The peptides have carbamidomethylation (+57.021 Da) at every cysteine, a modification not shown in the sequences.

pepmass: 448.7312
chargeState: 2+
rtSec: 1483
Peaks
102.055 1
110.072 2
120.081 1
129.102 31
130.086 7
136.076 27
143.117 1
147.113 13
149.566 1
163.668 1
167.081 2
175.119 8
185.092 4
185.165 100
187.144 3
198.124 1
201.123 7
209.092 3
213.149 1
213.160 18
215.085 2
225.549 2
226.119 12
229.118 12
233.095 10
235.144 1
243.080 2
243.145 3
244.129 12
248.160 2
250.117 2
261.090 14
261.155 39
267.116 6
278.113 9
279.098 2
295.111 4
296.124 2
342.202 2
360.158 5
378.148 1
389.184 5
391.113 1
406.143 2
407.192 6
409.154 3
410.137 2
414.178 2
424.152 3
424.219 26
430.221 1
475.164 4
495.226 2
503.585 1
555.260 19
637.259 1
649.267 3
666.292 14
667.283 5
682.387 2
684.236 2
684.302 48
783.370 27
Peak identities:
  147.113 y1
  261.155 y2
  424.219 y3
  555.260 y4
  684.302 y5
  783.370 y6
  213.160 b2
  342.202 b3
  129.102 y1-H2O
  130.086 y1-NH3
  243.145 y2-H2O
  244.129 y2-NH3
  407.192 y3-NH3
  666.292 y5-H2O
  185.165 a2
  201.123 int(VE-CO)
  229.118 int(VE)
  233.095 int(EM-CO)
  243.080 int(EM-H2O)
  250.117 int(YN-CO)
  261.090 int(EM)
  267.116 int(MY-CO)
  278.113 int(YN)
  295.111 int(MY)
  360.158 int(VEM)
  406.143 int(EMY-H2O)
  409.154 int(MYN)
  424.152 int(EMY)
  102.055 immonium E
  136.076 immonium Y
Proposed peptides: {"IVEMYNK": 0.99}
Elemental formula: C40H65N9O12S
Monoisotopic mass: 895.4473 Da
Error: +0.6 ppm
Explained intensity: 85%
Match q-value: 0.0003
Order taken from the database: none

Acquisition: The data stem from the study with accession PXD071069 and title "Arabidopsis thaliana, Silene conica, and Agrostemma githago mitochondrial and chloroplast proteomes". enzyme=trypsin. Fragmentation: HCD; instrument: Q Exactive HF.